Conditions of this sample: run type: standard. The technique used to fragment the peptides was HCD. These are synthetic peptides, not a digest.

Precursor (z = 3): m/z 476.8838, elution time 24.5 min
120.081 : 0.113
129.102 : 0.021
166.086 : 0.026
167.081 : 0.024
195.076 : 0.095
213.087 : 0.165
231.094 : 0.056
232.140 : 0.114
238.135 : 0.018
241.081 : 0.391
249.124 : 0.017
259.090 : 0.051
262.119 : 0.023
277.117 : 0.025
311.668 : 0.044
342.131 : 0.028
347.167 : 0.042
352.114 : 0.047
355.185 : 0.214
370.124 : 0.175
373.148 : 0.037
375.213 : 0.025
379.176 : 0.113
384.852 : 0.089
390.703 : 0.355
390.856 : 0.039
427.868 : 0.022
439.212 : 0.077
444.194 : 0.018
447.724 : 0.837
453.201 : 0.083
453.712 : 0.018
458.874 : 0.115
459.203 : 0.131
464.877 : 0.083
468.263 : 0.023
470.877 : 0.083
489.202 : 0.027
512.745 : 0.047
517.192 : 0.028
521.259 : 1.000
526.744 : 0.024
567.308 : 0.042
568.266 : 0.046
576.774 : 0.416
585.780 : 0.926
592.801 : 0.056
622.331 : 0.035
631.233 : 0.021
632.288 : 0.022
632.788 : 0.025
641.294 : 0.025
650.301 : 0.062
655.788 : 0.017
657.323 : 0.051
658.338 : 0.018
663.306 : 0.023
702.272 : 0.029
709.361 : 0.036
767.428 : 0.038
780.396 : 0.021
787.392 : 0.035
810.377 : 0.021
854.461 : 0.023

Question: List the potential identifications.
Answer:
  EEEFNASFKDGR [99%]

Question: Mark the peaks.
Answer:
ion	m/z
y9 2+	521.26
y10 2+	585.78
y8 2+	447.72
y10-H2O 2+	576.77
b2-H2O	241.08
y7 2+	390.70
y6 2+	355.19
b3-H2O	370.12
y2	232.14
imm(F)	120.08
precursor-H2O 3+	470.88
y8-NH3 2+	439.21
y11 2+	650.30
b2	259.09
y9-NH3 2+	512.75
y5 2+	311.67
y3	347.17
y10 3+	390.86
y6	709.36
y5	622.33
b6-H2O	702.27
b4-H2O	517.19
EF internal	277.12
y11-H2O 2+	641.29
FN internal	262.12
b5-H2O	631.23
y7	780.40
y4 2+	238.14
EF-CO internal	249.12